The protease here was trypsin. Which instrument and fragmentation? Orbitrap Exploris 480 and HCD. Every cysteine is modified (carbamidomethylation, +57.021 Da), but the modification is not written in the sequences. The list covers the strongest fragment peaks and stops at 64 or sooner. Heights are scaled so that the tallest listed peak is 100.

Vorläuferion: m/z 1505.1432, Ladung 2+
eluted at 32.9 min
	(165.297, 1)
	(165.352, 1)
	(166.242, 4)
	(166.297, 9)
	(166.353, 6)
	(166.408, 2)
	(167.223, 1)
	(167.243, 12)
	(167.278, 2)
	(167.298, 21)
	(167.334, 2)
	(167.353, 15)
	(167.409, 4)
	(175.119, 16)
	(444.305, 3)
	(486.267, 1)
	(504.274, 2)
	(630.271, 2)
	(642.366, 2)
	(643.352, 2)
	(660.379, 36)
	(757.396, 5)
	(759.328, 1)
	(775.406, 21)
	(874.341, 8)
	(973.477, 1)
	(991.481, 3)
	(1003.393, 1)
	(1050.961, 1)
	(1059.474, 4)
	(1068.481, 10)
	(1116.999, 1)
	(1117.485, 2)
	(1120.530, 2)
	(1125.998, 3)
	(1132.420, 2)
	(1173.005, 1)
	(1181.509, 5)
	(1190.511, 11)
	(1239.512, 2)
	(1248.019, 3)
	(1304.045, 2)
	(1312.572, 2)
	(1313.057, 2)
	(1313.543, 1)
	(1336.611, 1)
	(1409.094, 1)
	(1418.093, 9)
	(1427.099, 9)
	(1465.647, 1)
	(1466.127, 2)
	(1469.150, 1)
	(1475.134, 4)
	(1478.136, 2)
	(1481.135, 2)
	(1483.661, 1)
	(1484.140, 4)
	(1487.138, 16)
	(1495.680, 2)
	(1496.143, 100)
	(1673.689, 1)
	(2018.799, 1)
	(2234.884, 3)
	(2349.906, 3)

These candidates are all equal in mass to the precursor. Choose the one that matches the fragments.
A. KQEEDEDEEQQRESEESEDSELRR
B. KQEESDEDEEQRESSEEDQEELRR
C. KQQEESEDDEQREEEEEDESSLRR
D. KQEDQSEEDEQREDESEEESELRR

Answer: A

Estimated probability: 99%
Annotated peaks:
mz,ion
175.119,y1
444.305,y3
486.267,int(SELR)
630.271,b5
642.366,y5-H2O
643.352,y5-NH3
660.379,y5
757.396,y6-H2O
759.328,b6
775.406,y6
874.341,b7
973.477,y8-H2O
991.481,y8
1003.393,b8
1059.474,y17-H2O^2+
1068.481,y17^2+
1116.999,y18-H2O^2+
1117.485,y18-NH3^2+
1120.530,y9
1125.998,y18^2+
1132.420,b9
1181.509,y19-H2O^2+
1190.511,y19^2+
1239.512,y20-NH3^2+
1248.019,y20^2+
1304.045,y21-NH3^2+
1336.611,y11
1409.094,b23-H2O^2+
1418.093,b23^2+
1465.647,y12
1496.143,prec-H2O^2+
1673.689,b13
2018.799,b16
2234.884,b18
2349.906,b19